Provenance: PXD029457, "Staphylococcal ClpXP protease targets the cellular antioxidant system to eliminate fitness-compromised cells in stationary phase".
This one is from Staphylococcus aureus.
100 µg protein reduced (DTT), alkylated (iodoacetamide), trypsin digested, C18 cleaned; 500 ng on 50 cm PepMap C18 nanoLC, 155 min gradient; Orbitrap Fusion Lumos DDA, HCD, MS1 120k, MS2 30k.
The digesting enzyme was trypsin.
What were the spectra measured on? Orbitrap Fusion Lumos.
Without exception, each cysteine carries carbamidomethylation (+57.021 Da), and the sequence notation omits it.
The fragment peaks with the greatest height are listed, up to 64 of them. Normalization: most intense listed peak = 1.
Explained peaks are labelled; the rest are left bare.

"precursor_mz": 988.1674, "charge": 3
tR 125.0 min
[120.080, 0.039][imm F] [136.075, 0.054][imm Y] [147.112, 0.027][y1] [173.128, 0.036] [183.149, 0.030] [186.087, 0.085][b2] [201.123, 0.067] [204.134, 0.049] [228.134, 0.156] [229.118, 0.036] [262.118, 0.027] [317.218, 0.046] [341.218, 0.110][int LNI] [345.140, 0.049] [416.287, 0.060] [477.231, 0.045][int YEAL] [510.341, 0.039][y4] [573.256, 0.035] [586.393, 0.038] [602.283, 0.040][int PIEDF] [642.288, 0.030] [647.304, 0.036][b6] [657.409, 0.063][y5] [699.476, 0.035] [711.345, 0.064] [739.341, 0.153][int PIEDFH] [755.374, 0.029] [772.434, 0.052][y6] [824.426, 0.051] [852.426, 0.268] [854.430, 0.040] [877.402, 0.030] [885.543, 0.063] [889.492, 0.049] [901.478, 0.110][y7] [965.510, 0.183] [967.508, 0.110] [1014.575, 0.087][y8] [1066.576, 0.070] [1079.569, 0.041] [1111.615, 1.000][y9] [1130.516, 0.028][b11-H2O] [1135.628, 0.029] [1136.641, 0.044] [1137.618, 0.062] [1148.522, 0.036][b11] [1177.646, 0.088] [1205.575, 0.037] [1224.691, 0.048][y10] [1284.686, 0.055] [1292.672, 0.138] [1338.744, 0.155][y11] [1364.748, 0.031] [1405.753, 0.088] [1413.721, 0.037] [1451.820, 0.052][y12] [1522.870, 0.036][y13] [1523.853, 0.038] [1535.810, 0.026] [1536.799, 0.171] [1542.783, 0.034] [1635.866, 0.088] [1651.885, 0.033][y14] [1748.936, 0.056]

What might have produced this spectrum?
- ANFNSLGLDDTYEALNIPIEDFHLIK: 0.99

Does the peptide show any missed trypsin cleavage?
There are none.

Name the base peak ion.
m/z 1111.615 is assigned as y9, that is, the last 9 residues (PIEDFHLIK), charge 1+.

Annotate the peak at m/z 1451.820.
Peak at m/z 1451.820, assigned y12: the last 12 residues (LNIPIEDFHLIK), charge 1+.